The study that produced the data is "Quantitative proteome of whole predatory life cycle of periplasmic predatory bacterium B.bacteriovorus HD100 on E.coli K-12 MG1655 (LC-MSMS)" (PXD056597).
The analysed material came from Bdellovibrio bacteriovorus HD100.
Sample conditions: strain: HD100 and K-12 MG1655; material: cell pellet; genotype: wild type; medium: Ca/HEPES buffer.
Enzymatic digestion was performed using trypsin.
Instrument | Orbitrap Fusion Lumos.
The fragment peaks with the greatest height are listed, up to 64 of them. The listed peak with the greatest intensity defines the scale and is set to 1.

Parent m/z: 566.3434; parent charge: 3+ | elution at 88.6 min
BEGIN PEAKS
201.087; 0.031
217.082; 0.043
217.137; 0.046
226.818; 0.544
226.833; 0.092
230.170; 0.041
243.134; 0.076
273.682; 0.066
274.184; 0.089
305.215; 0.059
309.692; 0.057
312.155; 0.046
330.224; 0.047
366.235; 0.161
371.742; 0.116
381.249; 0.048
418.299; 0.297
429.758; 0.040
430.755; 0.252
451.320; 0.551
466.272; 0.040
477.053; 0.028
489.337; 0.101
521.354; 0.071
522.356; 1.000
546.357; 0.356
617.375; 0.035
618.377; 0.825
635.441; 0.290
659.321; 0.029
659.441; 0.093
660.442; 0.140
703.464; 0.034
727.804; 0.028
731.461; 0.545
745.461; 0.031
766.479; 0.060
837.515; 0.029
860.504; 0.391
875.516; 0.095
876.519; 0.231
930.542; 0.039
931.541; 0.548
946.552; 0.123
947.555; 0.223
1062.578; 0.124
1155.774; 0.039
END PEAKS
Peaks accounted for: internal-AE 201.087, internal-EL 243.134, tag ion 305.215, b1 418.299, y1 451.320, b2 489.337, y2 522.356, b3 618.377, y3 635.441, a4 703.464, b4 731.461, y4 766.479, y5 837.515, b5 860.504, b6 931.541, b7 1062.578
Leading candidate: (tmtpro)-IAELEAMIAK(tmtpro) (prob. 99%)
Modified residues: a TMTpro tag on the N-terminus and a TMTpro tag on K10
Calculated mass: 1696.0090 Da
Precursor error: -0.4 ppm
Intensity explained: 60%
Bonds covered: 9 of 9
Organism: Bdellovibrio bacteriovorus
Precursor neutral mass: 1696.008 Da
Residues the ladder does not order: none